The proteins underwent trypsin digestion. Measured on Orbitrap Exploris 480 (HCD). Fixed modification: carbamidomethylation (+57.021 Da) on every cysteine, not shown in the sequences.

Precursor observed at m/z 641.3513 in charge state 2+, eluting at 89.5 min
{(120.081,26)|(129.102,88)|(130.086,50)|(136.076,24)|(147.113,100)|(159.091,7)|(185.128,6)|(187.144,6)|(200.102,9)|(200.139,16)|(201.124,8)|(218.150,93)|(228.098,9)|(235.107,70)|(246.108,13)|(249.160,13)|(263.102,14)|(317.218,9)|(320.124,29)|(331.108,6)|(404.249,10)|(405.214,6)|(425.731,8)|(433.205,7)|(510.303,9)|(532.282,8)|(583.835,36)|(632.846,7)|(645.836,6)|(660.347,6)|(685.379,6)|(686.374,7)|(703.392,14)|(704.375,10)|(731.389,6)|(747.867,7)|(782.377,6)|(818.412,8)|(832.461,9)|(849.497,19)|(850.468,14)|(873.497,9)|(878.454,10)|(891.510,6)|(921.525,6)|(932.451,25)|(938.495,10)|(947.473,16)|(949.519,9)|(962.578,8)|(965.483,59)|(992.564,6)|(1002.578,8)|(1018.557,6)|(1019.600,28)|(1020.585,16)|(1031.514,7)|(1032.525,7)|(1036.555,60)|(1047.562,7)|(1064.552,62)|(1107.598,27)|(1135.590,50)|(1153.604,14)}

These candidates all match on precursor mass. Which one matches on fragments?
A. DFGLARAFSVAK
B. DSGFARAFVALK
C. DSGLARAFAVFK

A, namely DFGLARAFSVAK.

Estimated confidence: confident, 99%
Explained peaks:
147.113 → y1
218.150 → y2
317.218 → y3
404.249 → y4
849.497 → y8
962.578 → y9
1019.600 → y10
510.303 → y10++
583.835 → y11++
263.102 → b2
320.124 → b3
433.205 → b4
660.347 → b6
731.389 → b7
878.454 → b8
965.483 → b9
1064.552 → b10
1135.590 → b11
129.102 → y1-H2O
130.086 → y1-NH3
200.139 → y2-H2O
201.124 → y2-NH3
832.461 → y8-NH3
1002.578 → y10-NH3
947.473 → b9-H2O
235.107 → a2
405.214 → a4
703.392 → a7
1036.555 → a10
1107.598 → a11
185.128 → internal LA
120.081 → immonium F